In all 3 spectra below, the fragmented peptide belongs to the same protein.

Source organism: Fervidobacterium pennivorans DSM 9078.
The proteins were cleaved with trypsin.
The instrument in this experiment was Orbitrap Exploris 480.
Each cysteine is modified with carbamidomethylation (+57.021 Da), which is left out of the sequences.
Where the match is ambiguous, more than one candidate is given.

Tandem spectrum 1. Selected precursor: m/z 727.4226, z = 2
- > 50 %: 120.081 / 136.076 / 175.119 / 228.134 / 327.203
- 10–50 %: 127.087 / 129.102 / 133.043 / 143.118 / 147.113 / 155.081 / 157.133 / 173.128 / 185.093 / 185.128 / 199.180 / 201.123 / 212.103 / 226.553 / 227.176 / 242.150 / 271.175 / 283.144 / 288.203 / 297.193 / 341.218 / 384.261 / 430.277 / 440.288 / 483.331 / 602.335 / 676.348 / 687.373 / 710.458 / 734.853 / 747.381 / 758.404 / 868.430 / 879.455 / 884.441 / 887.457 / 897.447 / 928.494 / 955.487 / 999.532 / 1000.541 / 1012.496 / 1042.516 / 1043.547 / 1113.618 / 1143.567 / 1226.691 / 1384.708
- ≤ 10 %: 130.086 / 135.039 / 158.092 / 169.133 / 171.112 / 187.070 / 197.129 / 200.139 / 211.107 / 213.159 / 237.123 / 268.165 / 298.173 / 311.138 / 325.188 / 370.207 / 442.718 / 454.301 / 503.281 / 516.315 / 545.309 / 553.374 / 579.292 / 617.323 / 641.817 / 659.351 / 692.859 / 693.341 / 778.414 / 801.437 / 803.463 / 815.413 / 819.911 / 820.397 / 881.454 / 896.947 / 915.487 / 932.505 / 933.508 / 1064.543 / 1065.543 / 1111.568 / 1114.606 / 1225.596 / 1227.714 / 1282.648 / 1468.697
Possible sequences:
  VQLLIEAAVENVR - 0.99
Fragment annotation: y(1) +R = 175.119, y(6) = 687.373, y(7) +A = 758.404, y(8) +E = 887.457, y(9) +I = 1000.541, y(10) +L = 1113.618, y(11) +L = 1226.691, b(2) +VQ = 228.134, b(3) +L = 341.218, b(4) +L = 454.301, y(1)-17 = 158.092, b(2)-17 = 211.107, a(2) = 200.139, int AAV = 242.150
Likely co-fragmented peptide: FYTYTFDVEIR, 2+, precursor 727.35. Ions: y(2) = 288.203, b(2) = 311.138, y(4) = 516.315, y(7) = 879.455, y(8) = 1042.516, y(9) = 1143.567

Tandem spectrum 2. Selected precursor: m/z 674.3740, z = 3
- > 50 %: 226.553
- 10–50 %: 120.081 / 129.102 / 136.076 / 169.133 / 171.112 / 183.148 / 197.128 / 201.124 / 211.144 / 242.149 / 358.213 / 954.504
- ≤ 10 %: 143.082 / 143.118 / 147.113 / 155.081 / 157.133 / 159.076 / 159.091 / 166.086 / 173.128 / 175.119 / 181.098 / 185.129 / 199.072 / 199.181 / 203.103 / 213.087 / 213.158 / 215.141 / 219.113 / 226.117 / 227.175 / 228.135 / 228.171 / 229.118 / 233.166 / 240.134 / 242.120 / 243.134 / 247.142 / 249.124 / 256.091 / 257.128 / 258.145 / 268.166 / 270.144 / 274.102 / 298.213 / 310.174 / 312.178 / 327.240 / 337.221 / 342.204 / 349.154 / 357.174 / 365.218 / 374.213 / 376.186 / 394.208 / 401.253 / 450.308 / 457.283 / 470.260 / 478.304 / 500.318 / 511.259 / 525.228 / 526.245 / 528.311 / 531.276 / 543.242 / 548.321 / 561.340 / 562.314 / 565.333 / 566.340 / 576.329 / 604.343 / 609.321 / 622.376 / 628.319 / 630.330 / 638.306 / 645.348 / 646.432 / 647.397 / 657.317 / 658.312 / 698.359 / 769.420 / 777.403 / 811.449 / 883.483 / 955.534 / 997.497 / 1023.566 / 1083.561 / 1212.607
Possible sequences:
  LGALIDLLEEANFFATKR - 0.99
Fragment annotation: y(1) +R = 175.119, y(5) = 622.376, y(7) +NF = 883.483, y(8) +A = 954.504, y(9) +E = 1083.561, y(10) +E = 1212.607, y(13)^2 +DLL = 777.403, b(2) +LG = 171.112, b(3) +A = 242.149, y(4)-18 = 457.283, b(4)-18 = 337.221, b(5)-18 = 450.308, b(6)-18 = 565.333, a(2) = 143.118, int ALI = 298.213, int LID = 342.204, immonium F = 120.081

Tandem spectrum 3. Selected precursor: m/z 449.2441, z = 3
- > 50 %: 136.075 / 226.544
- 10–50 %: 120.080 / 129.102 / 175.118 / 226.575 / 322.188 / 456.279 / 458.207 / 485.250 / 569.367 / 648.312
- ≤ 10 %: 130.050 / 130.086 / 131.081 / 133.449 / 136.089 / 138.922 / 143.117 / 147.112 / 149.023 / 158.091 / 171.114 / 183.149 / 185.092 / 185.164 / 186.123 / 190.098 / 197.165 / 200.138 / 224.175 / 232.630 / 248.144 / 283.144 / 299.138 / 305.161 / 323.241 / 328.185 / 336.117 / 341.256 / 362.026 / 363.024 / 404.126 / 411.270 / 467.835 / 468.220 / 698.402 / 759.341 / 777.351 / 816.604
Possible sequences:
  KLVDLEYYFR - 0.99
Fragment annotation: y(1) +R = 175.118, y(2) +F = 322.188, y(3) +Y = 485.250, y(4) +Y = 648.312, y(5) +E = 777.351, b(3) +KLV = 341.256, b(4) +D = 456.279, b(5) +L = 569.367, b(6) +E = 698.402, y(1)-17 = 158.091, y(2)-17 = 305.161, y(3)-17 = 468.220, y(5)-18 = 759.341, b(2)-18 = 224.175, b(3)-18 = 323.241, int LVD = 328.185, immonium F = 120.080, immonium Y = 136.075

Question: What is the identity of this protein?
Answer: endopeptidase La (Ferpe_1974, H9UES9).

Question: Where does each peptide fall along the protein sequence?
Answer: VQLLIEAAVENVR (210-222), KLVDLEYYFR (280-289), LGALIDLLEEANFFATKR (491-508).

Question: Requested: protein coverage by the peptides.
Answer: Sequence coverage: 41/793 residues, 5%.